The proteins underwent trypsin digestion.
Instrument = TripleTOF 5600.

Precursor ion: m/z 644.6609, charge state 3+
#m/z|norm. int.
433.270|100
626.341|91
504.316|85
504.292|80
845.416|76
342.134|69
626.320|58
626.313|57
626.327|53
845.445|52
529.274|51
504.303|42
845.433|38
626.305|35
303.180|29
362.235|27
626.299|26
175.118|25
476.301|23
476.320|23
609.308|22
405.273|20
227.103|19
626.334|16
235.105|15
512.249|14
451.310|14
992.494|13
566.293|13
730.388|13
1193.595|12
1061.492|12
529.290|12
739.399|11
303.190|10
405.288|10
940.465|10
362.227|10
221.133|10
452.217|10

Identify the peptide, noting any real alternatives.
[+304.2054]-GAAPEDFSNLPPEQR
How sure: 99%
Close rivals: nothing close

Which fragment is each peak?
175.12  y1
303.18  y2
529.27  y4
626.33  y5
739.40  y6
362.24  b1
433.27  b2
504.30  b3
845.43  b6
992.49  b7
1193.60  b9
512.25  y4-NH3
609.31  y5-NH3
405.27  a2
476.32  a3
452.22  int(PPEQ)

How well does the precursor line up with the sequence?
Computed m/z 644.6637, giving -4.3 ppm error.

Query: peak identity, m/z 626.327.
m/z 626.327 is due to y5, that is, the last 5 residues (PPEQR), charge 1+.

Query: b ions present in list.
b1, b2, b3, b6, b7 and b9.